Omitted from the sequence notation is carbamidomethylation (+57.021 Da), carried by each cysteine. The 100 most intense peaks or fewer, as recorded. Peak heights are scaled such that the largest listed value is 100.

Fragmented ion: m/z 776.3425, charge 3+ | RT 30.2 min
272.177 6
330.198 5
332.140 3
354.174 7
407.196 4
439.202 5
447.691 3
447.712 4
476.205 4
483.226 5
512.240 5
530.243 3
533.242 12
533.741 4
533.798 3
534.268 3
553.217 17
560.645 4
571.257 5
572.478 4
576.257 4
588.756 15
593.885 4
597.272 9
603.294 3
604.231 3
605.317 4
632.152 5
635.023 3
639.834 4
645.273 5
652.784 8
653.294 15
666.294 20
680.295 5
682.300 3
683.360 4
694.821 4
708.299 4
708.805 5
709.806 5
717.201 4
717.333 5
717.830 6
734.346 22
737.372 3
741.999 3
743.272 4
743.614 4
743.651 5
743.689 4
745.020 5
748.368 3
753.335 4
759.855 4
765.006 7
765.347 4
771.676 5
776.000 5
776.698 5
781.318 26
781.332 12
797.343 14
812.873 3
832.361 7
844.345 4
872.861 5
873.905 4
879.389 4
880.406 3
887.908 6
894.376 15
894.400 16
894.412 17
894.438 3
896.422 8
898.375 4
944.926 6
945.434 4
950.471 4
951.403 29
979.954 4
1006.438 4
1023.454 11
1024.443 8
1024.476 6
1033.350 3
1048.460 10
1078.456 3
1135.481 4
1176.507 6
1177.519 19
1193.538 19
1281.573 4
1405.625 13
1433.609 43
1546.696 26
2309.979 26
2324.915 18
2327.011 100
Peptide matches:
- YRDVAECGPQQELDLNS[Phospho]PR (confident)
PTMs: phosphorylation on S17
Elemental formula: C93H148N29O37PS
Theoretical neutral mass: 2326.0049 Da
Precursor error: +0.3 ppm
Taxon: Homo sapiens
Measured neutral mass: 2326.006 Da
Peak identities: 2327.011 is precursor+ | 1433.609 is b12+ | 951.403 is b8+ | 781.318 is y6+ | 1546.696 is b13+ | 734.346 is b6+ | 666.294 is y5+ | 894.412 is y7+ | 553.217 is y4+ | 588.756 is b10++ | 894.376 is b7+ | 797.343 is y13++ | 1405.625 is a12+ | 1023.454 is y8+ | 1048.460 is b9+ | 652.784 is b11++ | 717.830 is y12++ isotope | 1176.507 is b10+ | 887.908 is b15++ | 272.177 is y2+ | 944.926 is b16++ | 717.333 is y12++ | 708.805 is b12-NH3++ | 680.295 is y11-NH3++ | 439.202 is y7-NH3++ | 476.205 is b8++ | 945.434 is b16++ isotope | 683.360 is y6-H3PO4+ | 879.389 is b15-NH3++ | 407.196 is a3+ | 708.299 is b12-H2O++ | 605.317 is b5+ | 447.712 is y7++ | 639.834 is y11-H3PO4++ | 743.689 is precursor-H3PO4+++ | 576.257 is y9++ | 1006.438 is y8-NH3+ | 812.873 is y14-H3PO4++ | 534.268 is b4+ | 447.691 is b7++

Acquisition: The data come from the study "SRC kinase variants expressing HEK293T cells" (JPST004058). Taxon: Homo sapiens. Proteolysis: trypsin.